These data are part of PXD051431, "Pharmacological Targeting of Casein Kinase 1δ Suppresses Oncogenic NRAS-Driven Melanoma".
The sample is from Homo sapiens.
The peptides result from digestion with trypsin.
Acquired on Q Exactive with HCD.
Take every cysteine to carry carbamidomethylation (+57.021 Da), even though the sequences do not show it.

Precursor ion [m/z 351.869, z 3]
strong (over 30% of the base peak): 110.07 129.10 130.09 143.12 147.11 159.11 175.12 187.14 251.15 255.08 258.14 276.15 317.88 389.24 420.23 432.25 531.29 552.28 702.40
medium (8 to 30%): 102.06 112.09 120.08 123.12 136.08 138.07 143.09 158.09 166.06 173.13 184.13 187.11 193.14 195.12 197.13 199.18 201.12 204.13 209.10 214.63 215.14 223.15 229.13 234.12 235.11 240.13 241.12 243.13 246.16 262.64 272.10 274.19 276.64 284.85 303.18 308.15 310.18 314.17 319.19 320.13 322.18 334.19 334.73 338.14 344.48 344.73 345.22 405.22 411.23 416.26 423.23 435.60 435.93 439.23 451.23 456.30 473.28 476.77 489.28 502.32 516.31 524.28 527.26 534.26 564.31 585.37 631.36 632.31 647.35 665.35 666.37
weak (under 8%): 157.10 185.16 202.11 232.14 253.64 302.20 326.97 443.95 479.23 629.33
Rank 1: TLHAQ(+0.98)IIEK
Match probability: 99%
PTMs: deamidation on Q5
Calculated mass: 1052.5866 Da
Backbone bonds with an ion: 8 of 8
From protein: Angiomotin (AMOT, Q4VCS5)
Protein positions: 750-758
Protein's organism: Homo sapiens
Observed mass: 1052.585 Da
Peak identities:
y1 +K	147.11
y2 +E	276.15
y3 +I	389.24
y3++	195.12
y4 +I	502.32
y5 +Q(+0.98)	631.36
y6 +A	702.40
y7++ +H	420.23
y8++ +L	476.77
b2 +TL	215.14
b4 +HA	423.23
b5 +Q(+0.98)	552.28
b5++	276.64
b6 +I	665.35
y1-H2O	129.10
y1-NH3	130.09
y2-H2O	258.14
y7-H2O++	411.23
b2-H2O	197.13
b3-H2O	334.19
b4-H2O	405.22
b5-H2O	534.26
b6-H2O	647.35
a2	187.14
a5	524.28
internal AQ(+0.98)I	314.17
internal LHA	322.18
internal HAQ(+0.98)	338.14
internal LHAQ(+0.98)	451.23
immonium E	102.06
immonium H	110.07